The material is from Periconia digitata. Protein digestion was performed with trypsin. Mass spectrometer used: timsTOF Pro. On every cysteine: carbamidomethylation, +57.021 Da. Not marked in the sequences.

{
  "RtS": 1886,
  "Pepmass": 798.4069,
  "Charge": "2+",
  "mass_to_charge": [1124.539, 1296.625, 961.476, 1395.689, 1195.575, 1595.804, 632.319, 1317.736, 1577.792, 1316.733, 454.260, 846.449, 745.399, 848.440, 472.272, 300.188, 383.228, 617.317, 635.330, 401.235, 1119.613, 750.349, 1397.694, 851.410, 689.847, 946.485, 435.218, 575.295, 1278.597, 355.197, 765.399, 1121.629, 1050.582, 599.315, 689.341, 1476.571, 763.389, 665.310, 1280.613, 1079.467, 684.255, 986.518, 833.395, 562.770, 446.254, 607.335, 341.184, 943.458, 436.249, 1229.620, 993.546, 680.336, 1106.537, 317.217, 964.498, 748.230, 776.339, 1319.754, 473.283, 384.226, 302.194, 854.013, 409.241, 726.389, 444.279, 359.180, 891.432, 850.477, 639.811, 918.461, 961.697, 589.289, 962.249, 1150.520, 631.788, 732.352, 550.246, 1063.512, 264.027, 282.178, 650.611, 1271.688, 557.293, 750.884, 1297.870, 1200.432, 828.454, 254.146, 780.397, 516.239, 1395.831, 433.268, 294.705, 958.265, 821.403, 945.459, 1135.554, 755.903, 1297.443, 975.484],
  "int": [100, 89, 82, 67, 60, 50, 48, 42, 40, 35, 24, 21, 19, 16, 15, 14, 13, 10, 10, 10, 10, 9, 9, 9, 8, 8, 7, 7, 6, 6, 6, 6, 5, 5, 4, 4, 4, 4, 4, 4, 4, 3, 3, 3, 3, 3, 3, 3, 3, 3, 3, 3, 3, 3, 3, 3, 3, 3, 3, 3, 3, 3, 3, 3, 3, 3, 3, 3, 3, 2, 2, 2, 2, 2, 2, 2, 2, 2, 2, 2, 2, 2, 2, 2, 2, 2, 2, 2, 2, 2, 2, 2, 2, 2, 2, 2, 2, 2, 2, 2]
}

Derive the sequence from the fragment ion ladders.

For the precursor at m/z 798.4069 in charge state 2+, the neutral mass is 1594.799 Da.

Beginning at water plus a proton (19.018), read the y ions from the C-terminus:
y(n) 317.217: +298.199 = an open gap
y(n) 446.254: +129.037 = E
y(n) 575.295: +129.041 = E
y(n) 632.319: +57.024 = G
y(n) 745.399: +113.080 = L/I
y(n) 846.449: +101.050 = T
y(n) 961.476: +115.027 = D
y(n) 1124.539: +163.063 = Y
y(n) 1195.575: +71.036 = A
y(n) 1296.625: +101.050 = T
y(n) 1395.689: +99.064 = V
Gap from the last y ion to MH+: 200.12 = perhaps L/I + S, or T + V (order unknown)

From a start of one proton (1.007), the b ions read from the N-terminal end:
b(n) 300.188: +299.181 = perhaps L/I + W (order unknown)
b(n) 401.235: +101.047 = T
b(n) 472.272: +71.037 = A
b(n) 635.330: +163.058 = Y
b(n) 750.349: +115.019 = D
b(n) 851.410: +101.061 = T
b(n) 964.498: +113.088 = L/I

Reading, N- to C-terminus: <200.12>VTAYDTLGEE<298.199> (unresolved stretches are given as masses). Any L could be I.

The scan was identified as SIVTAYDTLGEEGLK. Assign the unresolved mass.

SI weighs 200.116, for the gap of 200.12.
GLK weighs 298.200, for the gap of 298.199.
Calculated mass 1594.809 Da; observed 1594.799 Da.

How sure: 0.99
Identified fragments: 1124.54 = y10, 1296.63 = y12, 961.48 = y9, 1395.69 = y13, 1195.58 = y11, 1595.80 = p, 632.32 = y6, 454.26 = b5-H2O, 846.45 = y8, 745.40 = y7, 472.27 = b5, 300.19 = b3, 383.23 = b4-H2O, 617.32 = b6-H2O, 635.33 = b6, 401.24 = b4, 750.35 = b7, 851.41 = b8, 689.85 = y13-NH3++, 946.49 = b9-H2O, 435.22 = int VTAY, 575.30 = y5, 1278.60 = y12-H2O, 689.34 = y13-H2O++, 833.40 = b8-H2O, 562.77 = y10++, 446.25 = y4, 607.34 = a6, 943.46 = y9-H2O, 1106.54 = y10-H2O, 317.22 = y3, 964.50 = b9, 444.28 = a5, 639.81 = y12-H2O++, 589.29 = y11-H2O++, 732.35 = b7-H2O, 282.18 = b3-H2O, 557.29 = y5-H2O, 828.45 = y8-H2O